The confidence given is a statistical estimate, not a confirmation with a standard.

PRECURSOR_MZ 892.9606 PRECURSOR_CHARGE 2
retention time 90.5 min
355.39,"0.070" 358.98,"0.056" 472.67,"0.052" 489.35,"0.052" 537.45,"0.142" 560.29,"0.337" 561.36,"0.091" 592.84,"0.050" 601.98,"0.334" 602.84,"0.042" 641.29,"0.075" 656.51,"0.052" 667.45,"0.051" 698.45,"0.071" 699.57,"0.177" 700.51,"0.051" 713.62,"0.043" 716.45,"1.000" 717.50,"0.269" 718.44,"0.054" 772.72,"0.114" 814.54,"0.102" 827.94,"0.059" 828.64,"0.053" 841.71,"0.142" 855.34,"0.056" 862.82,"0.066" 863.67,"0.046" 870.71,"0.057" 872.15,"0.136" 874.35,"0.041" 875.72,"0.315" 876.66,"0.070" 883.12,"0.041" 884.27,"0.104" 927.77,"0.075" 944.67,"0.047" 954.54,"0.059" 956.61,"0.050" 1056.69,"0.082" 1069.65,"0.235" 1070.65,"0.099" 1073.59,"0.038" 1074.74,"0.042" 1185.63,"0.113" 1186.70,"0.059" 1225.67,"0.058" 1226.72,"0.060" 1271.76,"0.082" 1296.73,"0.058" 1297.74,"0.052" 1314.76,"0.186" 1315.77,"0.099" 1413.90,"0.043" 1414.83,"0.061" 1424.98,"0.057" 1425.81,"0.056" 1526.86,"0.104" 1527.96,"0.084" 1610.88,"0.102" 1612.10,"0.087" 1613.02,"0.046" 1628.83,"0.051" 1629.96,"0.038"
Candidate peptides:
#1 IQLVEEELDRAQE(cam)R | strong, 90%
Modified residues: carbamidomethylation on E13; Formula: C74H125N23O28; Theoretical neutral mass: 1783.9064 Da; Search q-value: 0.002; Precursor neutral mass: 1783.907 Da; Residues whose order the peaks leave open: I1-Q2, V4-E5, Q12-E13
Fragment assignments:
355.39  b3
489.35  y3
537.45  y8++
560.29  y4
561.36  y4 isotope
601.98  y9++
698.45  y5-H2O
716.45  y5
717.50  y5 isotope
772.72  y12++
814.54  y6-NH3
884.27  p-H2O++
944.67  y7
954.54  b8
1069.65  b9
1070.65  b9 isotope
1073.59  y8
1185.63  y9-NH3
1186.70  y9-NH3 isotope
1225.67  b10
1296.73  b11
1297.74  b11 isotope
1314.76  y10-NH3
1315.77  y10-NH3 isotope
1526.86  y12-NH3
1527.96  y12-NH3 isotope
1610.88  b13

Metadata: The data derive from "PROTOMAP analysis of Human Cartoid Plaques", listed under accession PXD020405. The sample comes from Homo sapiens. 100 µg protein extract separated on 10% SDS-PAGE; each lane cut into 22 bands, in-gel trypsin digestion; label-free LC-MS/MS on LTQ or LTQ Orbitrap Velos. Recorded for this sample: material: carotid atherosclerotic plaque tissue; clinical group: carotid atherosclerosis; method: SDS-PAGE in-gel tryptic digest, label-free LC-MS/MS; fraction: gel band 14. Digestion enzyme: trypsin. The experiment used CID for fragmentation. Low-resolution MS/MS; allow 0.5 m/z on fragment masses.